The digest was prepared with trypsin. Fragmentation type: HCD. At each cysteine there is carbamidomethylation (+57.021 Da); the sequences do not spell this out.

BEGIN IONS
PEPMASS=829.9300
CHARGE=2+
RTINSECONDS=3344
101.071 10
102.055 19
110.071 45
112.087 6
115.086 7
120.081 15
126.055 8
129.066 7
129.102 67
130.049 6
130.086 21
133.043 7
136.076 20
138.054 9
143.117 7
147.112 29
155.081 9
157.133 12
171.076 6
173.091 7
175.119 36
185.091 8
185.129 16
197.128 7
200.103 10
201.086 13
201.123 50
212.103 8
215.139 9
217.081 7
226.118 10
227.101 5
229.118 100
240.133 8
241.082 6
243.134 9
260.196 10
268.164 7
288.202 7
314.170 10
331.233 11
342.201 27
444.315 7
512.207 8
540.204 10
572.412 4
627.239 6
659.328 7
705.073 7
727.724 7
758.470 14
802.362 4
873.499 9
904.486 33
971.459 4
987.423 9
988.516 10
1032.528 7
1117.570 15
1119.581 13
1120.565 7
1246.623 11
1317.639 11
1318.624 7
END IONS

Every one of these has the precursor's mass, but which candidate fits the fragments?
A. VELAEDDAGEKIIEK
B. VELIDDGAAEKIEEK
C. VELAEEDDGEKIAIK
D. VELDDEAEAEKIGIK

C - VELAEEDDGEKIAIK. The b and y ion matches total 7 for A, 5 for B, 13 for C and 7 for D.

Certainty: secure
Assigned peaks: 102.055 [immonium E] | 129.102 [y(1)-H2O] | 130.086 [y(1)-NH3] | 147.112 [y(1)] | 201.123 [a(2)] | 229.118 [b(2)] | 260.196 [y(2)] | 314.170 [internal ELA] | 331.233 [y(3)] | 342.201 [b(3)] | 444.315 [y(4)] | 572.412 [y(5)] | 659.328 [y(12)++] | 758.470 [y(7)] | 873.499 [y(8)] | 1117.570 [y(10)] | 1246.623 [y(11)] | 1317.639 [y(12)]